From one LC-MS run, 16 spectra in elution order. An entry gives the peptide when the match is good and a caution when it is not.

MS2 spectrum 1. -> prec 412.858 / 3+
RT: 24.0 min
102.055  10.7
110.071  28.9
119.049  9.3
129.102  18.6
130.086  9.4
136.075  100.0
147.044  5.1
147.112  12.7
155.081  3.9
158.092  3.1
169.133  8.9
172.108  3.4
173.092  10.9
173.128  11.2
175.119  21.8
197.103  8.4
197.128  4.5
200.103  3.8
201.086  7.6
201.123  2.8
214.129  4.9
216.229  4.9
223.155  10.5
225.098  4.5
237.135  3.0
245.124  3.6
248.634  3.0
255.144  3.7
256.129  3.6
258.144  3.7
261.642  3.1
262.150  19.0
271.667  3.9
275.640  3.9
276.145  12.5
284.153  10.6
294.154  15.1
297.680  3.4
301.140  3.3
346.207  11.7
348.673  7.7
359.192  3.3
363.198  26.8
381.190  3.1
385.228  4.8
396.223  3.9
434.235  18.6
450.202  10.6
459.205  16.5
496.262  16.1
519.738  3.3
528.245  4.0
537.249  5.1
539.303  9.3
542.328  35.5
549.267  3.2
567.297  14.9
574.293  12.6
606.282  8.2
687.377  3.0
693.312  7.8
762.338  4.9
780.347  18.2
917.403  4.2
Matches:
  YGVHSSGN[+0.9840]ATSR - high, 99%
PTMs: deamidation on N8
Formula: C50H77N17O20
Matched intensity: 53%
Stretches of unproven order: G2-V3
Ion assignments: 175.119 -> y1 +R, 262.150 -> y2 +S, 363.198 -> y3 +T, 434.235 -> y4 +A, 549.267 -> y5 +N[+0.9840], 606.282 -> y6 +G, 693.312 -> y7 +S, 780.347 -> y8 +S, 917.403 -> y9 +H, 459.205 -> y9^2, 537.249 -> y11^2 +GV, 158.092 -> y1-NH3, 245.124 -> y2-NH3, 762.338 -> y8-H2O, 450.202 -> y9-H2O^2, 528.245 -> y11-H2O^2, 155.081 -> int AT-H2O, 173.092 -> int AT, 197.103 -> int HS-CO, 225.098 -> int HS, 237.135 -> int VH, 294.154 -> int GVH, 381.190 -> int GVHS, 110.071 -> immonium H, 136.075 -> immonium Y

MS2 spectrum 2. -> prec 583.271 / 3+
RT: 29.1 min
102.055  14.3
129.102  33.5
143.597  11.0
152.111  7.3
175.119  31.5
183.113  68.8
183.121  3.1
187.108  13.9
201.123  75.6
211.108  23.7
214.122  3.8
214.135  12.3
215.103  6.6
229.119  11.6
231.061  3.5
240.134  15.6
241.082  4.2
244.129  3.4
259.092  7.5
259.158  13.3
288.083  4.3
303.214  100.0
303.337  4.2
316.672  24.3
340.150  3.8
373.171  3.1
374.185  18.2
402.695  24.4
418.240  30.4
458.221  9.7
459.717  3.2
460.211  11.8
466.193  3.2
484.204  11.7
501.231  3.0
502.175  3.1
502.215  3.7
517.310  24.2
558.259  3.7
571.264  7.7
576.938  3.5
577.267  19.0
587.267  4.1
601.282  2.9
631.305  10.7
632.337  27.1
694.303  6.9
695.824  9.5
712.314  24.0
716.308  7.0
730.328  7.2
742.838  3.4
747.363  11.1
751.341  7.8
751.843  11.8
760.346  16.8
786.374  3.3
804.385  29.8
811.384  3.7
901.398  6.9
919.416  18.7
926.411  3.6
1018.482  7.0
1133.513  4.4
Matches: no peptide assigned

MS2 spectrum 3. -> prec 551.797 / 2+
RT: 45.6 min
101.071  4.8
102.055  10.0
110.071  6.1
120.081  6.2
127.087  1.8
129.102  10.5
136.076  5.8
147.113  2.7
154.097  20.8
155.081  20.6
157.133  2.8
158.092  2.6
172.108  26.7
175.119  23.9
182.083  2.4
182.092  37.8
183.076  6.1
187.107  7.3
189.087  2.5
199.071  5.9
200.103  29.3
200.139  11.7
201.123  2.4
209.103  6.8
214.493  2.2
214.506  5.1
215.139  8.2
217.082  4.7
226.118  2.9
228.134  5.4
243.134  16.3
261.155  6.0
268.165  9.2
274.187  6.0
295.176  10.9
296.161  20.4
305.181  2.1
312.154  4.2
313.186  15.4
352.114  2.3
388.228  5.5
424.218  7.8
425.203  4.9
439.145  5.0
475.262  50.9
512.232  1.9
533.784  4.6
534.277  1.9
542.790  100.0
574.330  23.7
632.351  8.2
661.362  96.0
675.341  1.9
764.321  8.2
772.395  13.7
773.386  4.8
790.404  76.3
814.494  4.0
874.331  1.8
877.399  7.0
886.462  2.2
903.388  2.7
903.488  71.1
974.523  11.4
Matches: unidentified

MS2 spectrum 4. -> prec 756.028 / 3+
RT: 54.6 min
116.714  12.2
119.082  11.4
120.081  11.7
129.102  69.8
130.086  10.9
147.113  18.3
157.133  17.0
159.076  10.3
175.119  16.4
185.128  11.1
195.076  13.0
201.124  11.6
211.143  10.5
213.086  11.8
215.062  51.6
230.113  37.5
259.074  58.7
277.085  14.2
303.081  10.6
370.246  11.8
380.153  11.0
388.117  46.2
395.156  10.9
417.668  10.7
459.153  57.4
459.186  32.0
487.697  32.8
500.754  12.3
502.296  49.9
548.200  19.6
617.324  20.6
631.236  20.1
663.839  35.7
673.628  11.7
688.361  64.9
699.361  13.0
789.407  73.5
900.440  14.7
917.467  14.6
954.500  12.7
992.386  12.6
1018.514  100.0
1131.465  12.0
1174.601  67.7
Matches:
  EM[+15.9949]EAATQGTGVGVTQTADNQLK via the M+1 peak - high, 99%
PTMs: oxidation on M2
Formula: C91H153N27O38S
Matched intensity: 70%
Stretches of unproven order: E1-M2, E3-A5, T6-V11, G12-V13, N19-L21
Ion assignments: 147.113 -> y1 +K, 502.296 -> y4 +NQL, 617.324 -> y5 +D, 688.361 -> y6 +A, 789.407 -> y7 +T, 917.467 -> y8 +Q, 1018.514 -> y9 +T, 1174.601 -> y11 +GV, 277.085 -> b2 +EM[+15.9949], 548.200 -> b5 +EAA, 129.102 -> y1-H2O, 130.086 -> y1-NH3, 370.246 -> y3-H2O, 900.440 -> y8-NH3, 500.754 -> y9-H2O^2, 213.086 -> b2-CH4SO, 259.074 -> b2-H2O, 388.117 -> b3-H2O, 459.153 -> b4-H2O, 631.236 -> b6-H2O, 1131.465 -> b12-NH3, 159.076 -> int GT, 201.124 -> int VT, 230.113 -> int TQ

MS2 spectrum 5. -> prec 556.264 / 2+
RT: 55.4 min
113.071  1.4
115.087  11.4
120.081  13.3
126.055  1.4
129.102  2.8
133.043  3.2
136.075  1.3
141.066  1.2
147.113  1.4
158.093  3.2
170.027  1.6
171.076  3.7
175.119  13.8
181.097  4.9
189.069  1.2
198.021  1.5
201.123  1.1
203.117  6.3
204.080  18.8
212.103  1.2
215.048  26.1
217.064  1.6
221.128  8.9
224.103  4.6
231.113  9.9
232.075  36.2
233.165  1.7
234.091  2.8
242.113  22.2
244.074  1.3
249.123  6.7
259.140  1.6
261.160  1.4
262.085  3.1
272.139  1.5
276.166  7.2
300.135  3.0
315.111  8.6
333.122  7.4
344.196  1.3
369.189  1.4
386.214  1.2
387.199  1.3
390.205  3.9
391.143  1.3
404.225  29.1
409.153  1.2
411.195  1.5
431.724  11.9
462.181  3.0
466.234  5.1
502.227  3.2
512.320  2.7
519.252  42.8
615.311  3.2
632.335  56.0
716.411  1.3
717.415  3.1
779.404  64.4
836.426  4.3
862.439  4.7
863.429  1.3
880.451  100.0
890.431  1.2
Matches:
  AC[+57.0215]TFLN[+0.9840]QTR - high, 99%
PTMs: carbamidomethylation on C2 and deamidation on N6
Formula: C46H74N14O16S
Matched intensity: 79%
Stretches of unproven order: A1-C2
Ion assignments: 175.119 -> y1 +R, 276.166 -> y2 +T, 404.225 -> y3 +Q, 519.252 -> y4 +N[+0.9840], 632.335 -> y5 +L, 779.404 -> y6 +F, 390.205 -> y6^2, 880.451 -> y7 +T, 232.075 -> b2 +AC[+57.0215], 333.122 -> b3 +T, 158.093 -> y1-NH3, 259.140 -> y2-NH3, 386.214 -> y3-H2O, 387.199 -> y3-NH3, 502.227 -> y4-NH3, 615.311 -> y5-NH3, 862.439 -> y7-H2O, 863.429 -> y7-NH3, 431.724 -> y7-H2O^2, 315.111 -> b3-H2O, 462.181 -> b4-H2O, 204.080 -> a2, 221.128 -> int TF-CO, 231.113 -> int TF-H2O, 233.165 -> int FL-CO, 234.091 -> int C[+57.0215]T-CO, 244.074 -> int C[+57.0215]T-H2O, 249.123 -> int TF, 261.160 -> int FL, 262.085 -> int C[+57.0215]T, 391.143 -> int C[+57.0215]TF-H2O, 409.153 -> int C[+57.0215]TF, 120.081 -> immonium F, 133.043 -> immonium C(cam)

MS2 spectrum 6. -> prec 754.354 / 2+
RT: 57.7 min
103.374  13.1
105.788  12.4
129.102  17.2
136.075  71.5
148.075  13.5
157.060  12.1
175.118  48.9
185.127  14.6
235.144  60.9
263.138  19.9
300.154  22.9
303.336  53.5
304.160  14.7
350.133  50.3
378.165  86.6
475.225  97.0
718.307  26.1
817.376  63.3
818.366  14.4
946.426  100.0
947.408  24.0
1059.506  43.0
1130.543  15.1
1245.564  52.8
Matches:
  VYDALEVQN[+0.9840]GNER - fairly high, 95%
PTMs: deamidation on N9
Formula: C63H98N18O25
Matched intensity: 83%
Stretches of unproven order: V1-Y2, Q8-N9, G10-N11
Ion assignments: 175.118 -> y1 +R, 304.160 -> y2 +E, 475.225 -> y4 +GN, 718.307 -> y6 +QN[+0.9840], 817.376 -> y7 +V, 946.426 -> y8 +E, 1059.506 -> y9 +L, 1130.543 -> y10 +A, 1245.564 -> y11 +D, 263.138 -> b2 +VY, 378.165 -> b3 +D, 235.144 -> a2, 185.127 -> int AL, 300.154 -> int DAL, 350.133 -> int YDA, 136.075 -> immonium Y

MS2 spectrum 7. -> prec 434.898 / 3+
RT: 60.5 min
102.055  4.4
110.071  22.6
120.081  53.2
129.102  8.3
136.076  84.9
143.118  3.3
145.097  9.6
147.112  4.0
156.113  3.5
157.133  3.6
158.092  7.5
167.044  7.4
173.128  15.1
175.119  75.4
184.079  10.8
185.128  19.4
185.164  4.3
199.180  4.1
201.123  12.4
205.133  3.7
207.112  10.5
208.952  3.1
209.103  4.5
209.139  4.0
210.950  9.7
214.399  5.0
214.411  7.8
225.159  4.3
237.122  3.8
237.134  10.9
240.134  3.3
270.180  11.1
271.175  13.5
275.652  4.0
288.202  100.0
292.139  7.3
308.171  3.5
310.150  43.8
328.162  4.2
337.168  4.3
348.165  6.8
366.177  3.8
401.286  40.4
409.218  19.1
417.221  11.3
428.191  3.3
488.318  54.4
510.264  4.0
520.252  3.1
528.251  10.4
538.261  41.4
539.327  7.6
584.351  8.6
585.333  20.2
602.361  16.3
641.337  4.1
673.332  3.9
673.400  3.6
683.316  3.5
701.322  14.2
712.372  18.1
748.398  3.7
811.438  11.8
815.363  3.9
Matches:
  TAHVEYNSLIR - high, 99%
PTMs: none
Formula: C57H91N17O18
Matched intensity: 71%
Stretches of unproven order: T1-H3
Ion assignments: 175.119 -> y1 +R, 288.202 -> y2 +I, 401.286 -> y3 +L, 488.318 -> y4 +S, 602.361 -> y5 +N, 310.150 -> b3 +TAH, 409.218 -> b4 +V, 538.261 -> b5 +E, 701.322 -> b6 +Y, 815.363 -> b7 +N, 158.092 -> y1-NH3, 271.175 -> y2-NH3, 584.351 -> y5-H2O, 585.333 -> y5-NH3, 748.398 -> y6-NH3, 292.139 -> b3-H2O, 520.252 -> b5-H2O, 683.316 -> b6-H2O, 145.097 -> a2, 510.264 -> a5, 673.332 -> a6, 173.128 -> int SL-CO, 201.123 -> int SL, 209.103 -> int AH, 209.139 -> int HV-CO, 237.134 -> int HV, 308.171 -> int AHV, 348.165 -> int HVE-H2O, 366.177 -> int HVE, 102.055 -> immonium E, 110.071 -> immonium H, 136.076 -> immonium Y

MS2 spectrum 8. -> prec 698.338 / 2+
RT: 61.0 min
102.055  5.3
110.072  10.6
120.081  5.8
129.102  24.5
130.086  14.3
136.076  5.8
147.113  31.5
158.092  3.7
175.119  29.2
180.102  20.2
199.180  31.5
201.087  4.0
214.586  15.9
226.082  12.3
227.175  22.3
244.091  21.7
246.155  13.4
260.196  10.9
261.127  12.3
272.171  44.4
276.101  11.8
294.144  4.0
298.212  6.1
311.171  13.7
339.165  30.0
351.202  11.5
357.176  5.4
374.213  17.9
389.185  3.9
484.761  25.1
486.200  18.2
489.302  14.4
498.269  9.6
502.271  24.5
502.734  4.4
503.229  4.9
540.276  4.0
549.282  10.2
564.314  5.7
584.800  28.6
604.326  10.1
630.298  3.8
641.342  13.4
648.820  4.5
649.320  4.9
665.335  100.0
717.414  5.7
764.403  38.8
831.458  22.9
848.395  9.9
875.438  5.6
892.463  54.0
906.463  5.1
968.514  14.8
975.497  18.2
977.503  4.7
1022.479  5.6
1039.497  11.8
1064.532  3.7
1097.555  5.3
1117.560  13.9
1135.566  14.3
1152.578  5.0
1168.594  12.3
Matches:
  ENLM[+15.9949]QVYQQAR - high, 99%
PTMs: oxidation on M4
Formula: C58H94N18O20S
Matched intensity: 46%
Stretches of unproven order: E1-N2
Ion assignments: 175.119 -> y1 +R, 246.155 -> y2 +A, 374.213 -> y3 +Q, 502.271 -> y4 +Q, 665.335 -> y5 +Y, 764.403 -> y6 +V, 892.463 -> y7 +Q, 1039.497 -> y8 +M[+15.9949], 1152.578 -> y9 +L, 244.091 -> b2 +EN, 357.176 -> b3 +L, 158.092 -> y1-NH3, 875.438 -> y7-NH3, 975.497 -> y8-CH4SO, 226.082 -> b2-H2O, 339.165 -> b3-H2O, 486.200 -> b4-H2O, 102.055 -> a1, 261.127 -> int LM[+15.9949], 276.101 -> int M[+15.9949]Q, 389.185 -> int LM[+15.9949]Q, 503.229 -> int NLM[+15.9949]Q, 136.076 -> immonium Y

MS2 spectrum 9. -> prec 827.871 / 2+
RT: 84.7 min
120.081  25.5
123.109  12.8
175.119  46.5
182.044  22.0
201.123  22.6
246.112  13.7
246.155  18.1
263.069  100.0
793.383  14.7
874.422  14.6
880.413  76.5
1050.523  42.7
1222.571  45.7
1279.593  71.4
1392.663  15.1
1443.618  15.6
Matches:
  DM[+15.9949]LGGN[+0.9840]GISDEFGVAR - high, 98%
PTMs: oxidation on M2 and deamidation on N6
Formula: C68H107N19O27S
Matched intensity: 86%
Stretches of unproven order: D1-M2, G5-N6, G7-I8, D10-V14
Ion assignments: 175.119 -> y1 +R, 246.155 -> y2 +A, 793.383 -> y7, 880.413 -> y8 +S, 1050.523 -> y10 +GI, 1222.571 -> y12 +GN[+0.9840], 1279.593 -> y13 +G, 1392.663 -> y14 +L, 263.069 -> b2 +DM[+15.9949], 201.123 -> int IS, 120.081 -> immonium F

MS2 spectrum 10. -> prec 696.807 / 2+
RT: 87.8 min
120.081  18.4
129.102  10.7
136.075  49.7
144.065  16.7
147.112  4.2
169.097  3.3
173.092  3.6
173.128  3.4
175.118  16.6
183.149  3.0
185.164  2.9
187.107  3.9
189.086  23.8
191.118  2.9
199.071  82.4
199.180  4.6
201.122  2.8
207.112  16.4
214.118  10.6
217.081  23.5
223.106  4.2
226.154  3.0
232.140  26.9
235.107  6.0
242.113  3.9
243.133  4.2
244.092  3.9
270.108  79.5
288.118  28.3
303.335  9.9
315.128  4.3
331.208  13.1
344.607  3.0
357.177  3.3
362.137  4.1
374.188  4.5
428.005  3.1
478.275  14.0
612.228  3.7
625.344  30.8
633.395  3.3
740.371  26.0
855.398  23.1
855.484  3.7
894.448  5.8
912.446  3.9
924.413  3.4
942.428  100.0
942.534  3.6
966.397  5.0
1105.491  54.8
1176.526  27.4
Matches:
  DTAYSDDFFVGR - high, 99%
PTMs: none
Formula: C62H85N15O22
Matched intensity: 82%
Stretches of unproven order: D1-T2
Ion assignments: 175.118 -> y1 +R, 232.140 -> y2 +G, 331.208 -> y3 +V, 478.275 -> y4 +F, 625.344 -> y5 +F, 740.371 -> y6 +D, 855.398 -> y7 +D, 942.428 -> y8 +S, 1105.491 -> y9 +Y, 1176.526 -> y10 +A, 217.081 -> b2 +DT, 288.118 -> b3 +A, 924.413 -> y8-H2O, 199.071 -> b2-H2O, 270.108 -> b3-H2O, 189.086 -> a2, 173.092 -> int TA, 207.112 -> int AY-CO, 235.107 -> int AY, 120.081 -> immonium F, 136.075 -> immonium Y

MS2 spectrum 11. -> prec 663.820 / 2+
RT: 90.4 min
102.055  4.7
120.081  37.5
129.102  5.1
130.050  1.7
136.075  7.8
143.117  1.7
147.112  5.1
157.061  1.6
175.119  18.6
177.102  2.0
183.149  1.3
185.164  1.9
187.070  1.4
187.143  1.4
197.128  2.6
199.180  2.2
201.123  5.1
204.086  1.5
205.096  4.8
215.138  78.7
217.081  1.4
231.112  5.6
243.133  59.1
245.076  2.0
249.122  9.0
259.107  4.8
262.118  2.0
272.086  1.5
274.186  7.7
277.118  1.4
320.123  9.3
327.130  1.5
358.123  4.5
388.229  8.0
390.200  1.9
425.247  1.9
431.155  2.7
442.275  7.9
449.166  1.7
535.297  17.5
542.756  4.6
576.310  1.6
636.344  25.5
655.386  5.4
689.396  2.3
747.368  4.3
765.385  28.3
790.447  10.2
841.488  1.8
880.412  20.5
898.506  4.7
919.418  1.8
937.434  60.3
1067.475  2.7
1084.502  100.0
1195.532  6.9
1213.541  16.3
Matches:
  IEFGN[+0.9840]ETFNVR - high, 99%
PTMs: deamidation on N5
Formula: C59H87N15O20
Matched intensity: 86%
Stretches of unproven order: none
Ion assignments: 175.119 -> y1 +R, 274.186 -> y2 +V, 388.229 -> y3 +N, 535.297 -> y4 +F, 636.344 -> y5 +T, 765.385 -> y6 +E, 880.412 -> y7 +N[+0.9840], 937.434 -> y8 +G, 1084.502 -> y9 +F, 542.756 -> y9^2, 1213.541 -> y10 +E, 243.133 -> b2 +IE, 390.200 -> b3 +F, 747.368 -> y6-H2O, 919.418 -> y8-H2O, 1067.475 -> y9-NH3, 1195.532 -> y10-H2O, 215.138 -> a2, 177.102 -> int FG-CO, 205.096 -> int FG, 217.081 -> int N[+0.9840]E-CO, 231.112 -> int TF-H2O, 245.076 -> int N[+0.9840]E, 249.122 -> int TF, 259.107 -> int EF-H2O, 262.118 -> int FN, 277.118 -> int EF, 320.123 -> int FGN[+0.9840], 449.166 -> int EFGN[+0.9840], 102.055 -> immonium E, 120.081 -> immonium F

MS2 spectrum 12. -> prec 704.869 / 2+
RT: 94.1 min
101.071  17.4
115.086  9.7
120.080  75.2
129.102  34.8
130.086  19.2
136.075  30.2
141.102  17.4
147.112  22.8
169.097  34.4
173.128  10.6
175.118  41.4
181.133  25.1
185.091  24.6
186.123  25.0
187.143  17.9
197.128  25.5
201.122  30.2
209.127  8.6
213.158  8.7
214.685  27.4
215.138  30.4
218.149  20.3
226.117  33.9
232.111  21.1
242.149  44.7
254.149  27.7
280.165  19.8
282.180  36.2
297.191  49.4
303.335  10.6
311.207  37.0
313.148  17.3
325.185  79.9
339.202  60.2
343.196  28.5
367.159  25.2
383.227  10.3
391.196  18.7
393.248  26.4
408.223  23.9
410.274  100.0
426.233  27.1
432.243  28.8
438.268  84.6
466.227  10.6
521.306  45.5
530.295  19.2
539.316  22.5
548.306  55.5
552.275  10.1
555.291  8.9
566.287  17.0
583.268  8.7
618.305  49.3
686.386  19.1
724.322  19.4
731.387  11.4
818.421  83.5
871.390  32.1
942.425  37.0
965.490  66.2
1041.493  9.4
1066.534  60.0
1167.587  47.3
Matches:
  GALTTFSIAN[+0.9840]DVAK - high, 98%
PTMs: deamidation on N10
Formula: C62H101N15O22
Matched intensity: 37%
Stretches of unproven order: G1-L3, A9-N10, D11-V12
Ion assignments: 147.112 -> y1 +K, 218.149 -> y2 +A, 432.243 -> y4 +DV, 618.305 -> y6 +AN[+0.9840], 731.387 -> y7 +I, 818.421 -> y8 +S, 965.490 -> y9 +F, 1066.534 -> y10 +T, 1167.587 -> y11 +T, 242.149 -> b3 +GAL, 343.196 -> b4 +T, 129.102 -> y1-H2O, 130.086 -> y1-NH3, 201.122 -> y2-NH3, 325.185 -> b4-H2O, 426.233 -> b5-H2O, 101.071 -> a2, 120.080 -> immonium F

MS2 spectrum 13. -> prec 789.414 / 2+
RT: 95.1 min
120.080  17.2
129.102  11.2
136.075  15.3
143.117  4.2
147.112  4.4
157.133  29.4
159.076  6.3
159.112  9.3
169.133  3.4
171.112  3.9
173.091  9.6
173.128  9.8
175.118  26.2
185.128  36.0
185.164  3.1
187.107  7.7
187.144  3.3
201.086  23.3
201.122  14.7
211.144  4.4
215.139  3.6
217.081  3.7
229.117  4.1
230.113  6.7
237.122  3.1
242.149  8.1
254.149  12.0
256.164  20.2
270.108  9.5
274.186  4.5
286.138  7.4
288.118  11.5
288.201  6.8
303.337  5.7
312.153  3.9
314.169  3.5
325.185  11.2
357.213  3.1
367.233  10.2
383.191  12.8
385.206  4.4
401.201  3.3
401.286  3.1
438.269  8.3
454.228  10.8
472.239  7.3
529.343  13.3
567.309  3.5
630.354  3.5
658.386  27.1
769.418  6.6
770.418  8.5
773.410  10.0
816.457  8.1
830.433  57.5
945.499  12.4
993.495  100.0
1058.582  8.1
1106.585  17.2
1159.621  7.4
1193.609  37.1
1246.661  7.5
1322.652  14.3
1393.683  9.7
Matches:
  SAATSTIESVLVENR via the M+1 peak - fairly high, 90%
PTMs: none
Formula: C65H113N19O26
Matched intensity: 11%
Stretches of unproven order: S1-A2, S5-T6, S9-V10, L11-V12, E13-N14
Ion assignments: 175.118 -> y1 +R, 630.354 -> y5, 816.457 -> y7 +SV, 945.499 -> y8 +E, 1058.582 -> y9 +I, 1246.661 -> y11 +ST, 159.076 -> b2 +SA, 230.113 -> b3 +A, 1159.621 -> b12

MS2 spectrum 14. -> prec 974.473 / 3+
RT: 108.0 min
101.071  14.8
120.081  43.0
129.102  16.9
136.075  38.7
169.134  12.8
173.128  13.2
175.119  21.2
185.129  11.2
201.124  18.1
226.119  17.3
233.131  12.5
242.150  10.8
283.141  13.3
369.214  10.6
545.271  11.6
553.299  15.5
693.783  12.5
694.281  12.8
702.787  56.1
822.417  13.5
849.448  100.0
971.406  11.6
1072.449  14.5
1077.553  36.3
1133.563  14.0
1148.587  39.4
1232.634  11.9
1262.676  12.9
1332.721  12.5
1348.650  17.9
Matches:
  QAIDDDANQTGQM[+15.9949]LAALADLPQATFASK via the M+1 peak - fairly high, 90%
PTMs: oxidation on M13
Formula: C123H198N34O46S
Matched intensity: 53%
Stretches of unproven order: Q1-Q9, G11-A15, A16-L17, D19-L20, P21-A23, T24-K28
Ion assignments: 553.299 -> y5, 849.448 -> y8 +PQA, 1077.553 -> y10 +DL, 1148.587 -> y11 +A, 1332.721 -> y13 +AL, 971.406 -> b9, 1072.449 -> b10 +T, 129.102 -> y1-H2O, 101.071 -> a1, 185.129 -> int AI, 226.119 -> int PQ, 545.271 -> int PQATF, 120.081 -> immonium F

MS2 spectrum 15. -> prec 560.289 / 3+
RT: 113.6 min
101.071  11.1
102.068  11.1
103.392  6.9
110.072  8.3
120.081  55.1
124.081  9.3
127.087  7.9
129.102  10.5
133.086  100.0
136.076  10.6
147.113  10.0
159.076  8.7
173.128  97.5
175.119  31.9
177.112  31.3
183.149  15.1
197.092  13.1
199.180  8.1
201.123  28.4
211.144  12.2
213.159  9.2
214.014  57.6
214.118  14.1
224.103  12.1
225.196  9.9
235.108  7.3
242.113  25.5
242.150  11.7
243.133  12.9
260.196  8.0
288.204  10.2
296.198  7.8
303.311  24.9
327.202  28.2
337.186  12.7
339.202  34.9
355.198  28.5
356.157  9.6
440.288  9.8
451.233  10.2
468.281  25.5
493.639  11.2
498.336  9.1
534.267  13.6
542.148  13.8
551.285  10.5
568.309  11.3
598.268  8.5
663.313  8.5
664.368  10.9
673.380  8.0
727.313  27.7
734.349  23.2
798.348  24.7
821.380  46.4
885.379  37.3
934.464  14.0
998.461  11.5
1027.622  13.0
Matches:
  VNPGSIILSAEM[+15.9949]M[+31.9898]LR - low, 45%
  VNPGSLILSAEM[+15.9949]M[+31.9898]LR - low, 45%
Ion assignments for the first candidate: 175.119 -> y1 +R, 288.204 -> y2 +L, 451.233 -> y3 +M[+31.9898], 598.268 -> y4 +M[+15.9949], 727.313 -> y5 +E, 798.348 -> y6 +A, 885.379 -> y7 +S, 998.461 -> y8 +L, 214.118 -> b2 +VN, 568.309 -> b6, 534.267 -> y4-CH4SO, 663.313 -> y5-CH4SO, 734.349 -> y6-CH4SO, 821.380 -> y7-CH4SO, 934.464 -> y8-CH4SO, 197.092 -> b2-NH3, 551.285 -> b6-NH3, 664.368 -> b7-NH3

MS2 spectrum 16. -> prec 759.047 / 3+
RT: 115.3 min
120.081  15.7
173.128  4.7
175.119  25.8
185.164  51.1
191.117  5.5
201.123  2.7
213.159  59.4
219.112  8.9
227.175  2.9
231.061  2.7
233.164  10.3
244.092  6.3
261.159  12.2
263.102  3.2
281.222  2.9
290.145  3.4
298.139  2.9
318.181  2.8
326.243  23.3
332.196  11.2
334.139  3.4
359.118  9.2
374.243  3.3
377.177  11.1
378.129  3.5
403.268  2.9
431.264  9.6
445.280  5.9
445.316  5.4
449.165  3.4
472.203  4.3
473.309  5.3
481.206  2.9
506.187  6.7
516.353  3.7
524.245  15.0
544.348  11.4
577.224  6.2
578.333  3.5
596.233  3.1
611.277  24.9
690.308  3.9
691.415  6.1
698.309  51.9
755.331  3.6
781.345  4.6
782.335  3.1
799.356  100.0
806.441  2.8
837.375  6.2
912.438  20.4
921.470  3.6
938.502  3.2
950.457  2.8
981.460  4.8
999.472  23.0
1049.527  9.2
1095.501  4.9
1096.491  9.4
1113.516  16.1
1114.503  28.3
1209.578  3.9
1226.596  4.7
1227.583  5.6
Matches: no confident match

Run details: The digest was prepared with trypsin. Spectra were acquired on Q Exactive HF.